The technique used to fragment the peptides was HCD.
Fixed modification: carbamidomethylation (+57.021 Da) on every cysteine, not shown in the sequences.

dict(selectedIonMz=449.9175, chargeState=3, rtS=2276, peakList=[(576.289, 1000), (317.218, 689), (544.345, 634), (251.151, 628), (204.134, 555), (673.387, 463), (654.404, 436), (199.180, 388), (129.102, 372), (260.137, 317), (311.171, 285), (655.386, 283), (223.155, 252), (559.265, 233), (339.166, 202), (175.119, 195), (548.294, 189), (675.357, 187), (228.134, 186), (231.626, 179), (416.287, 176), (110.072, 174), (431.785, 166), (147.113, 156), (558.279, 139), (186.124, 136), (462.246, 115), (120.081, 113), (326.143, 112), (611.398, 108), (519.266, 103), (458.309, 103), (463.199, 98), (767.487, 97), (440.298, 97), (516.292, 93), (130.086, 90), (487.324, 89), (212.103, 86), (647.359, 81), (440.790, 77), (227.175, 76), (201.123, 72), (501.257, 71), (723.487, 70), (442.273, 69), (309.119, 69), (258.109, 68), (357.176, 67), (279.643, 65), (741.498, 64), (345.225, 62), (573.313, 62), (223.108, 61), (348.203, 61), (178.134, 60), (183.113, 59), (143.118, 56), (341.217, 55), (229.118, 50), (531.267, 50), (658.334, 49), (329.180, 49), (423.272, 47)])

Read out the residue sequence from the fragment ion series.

The precursor ion (m/z 449.9175, charge 3+) has a neutral mass of 1346.731 Da.

y ladder (C-terminus first), start = water + proton (19.018):
y1 147.113: +128.095 = K
y2 204.134: +57.021 = G
y3 317.218: +113.084 = L/I
y4 416.287: +99.069 = V
y5 487.324: +71.037 = A
y6 544.345: +57.021 = G
y7 673.387: +129.042 = E
Difference between MH+ and the last y ion: 674.35 = residues not identified by this step

Stepping through the b ions from the N-terminus, beginning from a proton (1.007):
b2 251.151: +250.144 = a gap, perhaps H + L/I
b3 348.203: +97.052 = P
b4 462.246: +114.043 = N
b5 519.266: +57.020 = G
b6 576.289: +57.023 = G
b7 675.357: +99.068 = V

Combined: <250.144>PNGGVEGAVLGK. These steps give only the mass of each gap. I and L are not distinguished.

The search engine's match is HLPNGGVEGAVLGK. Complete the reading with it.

250.144 Da is HL, whose residues add up to 250.143.
The peptide's calculated mass is 1346.731 Da.

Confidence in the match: confident, 99%
Peak assignments:
  110.07 H immonium
  129.10 y1-H2O
  130.09 y1-NH3
  147.11 y1
  186.12 y2-H2O
  201.12 VE-CO internal
  204.13 y2
  212.10 PN internal
  223.16 a2
  228.13 GAV internal
  229.12 VE internal
  231.63 b4++
  251.15 b2
  258.11 EGA internal
  260.14 b5++
  279.64 b6-H2O++
  317.22 y3
  326.14 PNGG internal
  329.18 b7-H2O++
  341.22 GAVL internal
  348.20 b3
  357.18 VEGA internal
  416.29 y4
  462.25 b4
  487.32 y5
  501.26 b5-H2O
  519.27 b5
  544.35 y6
  548.29 a6
  558.28 b6-H2O
  559.27 b6-NH3
  576.29 b6
  647.36 a7
  658.33 b7-NH3
  673.39 y7
  675.36 b7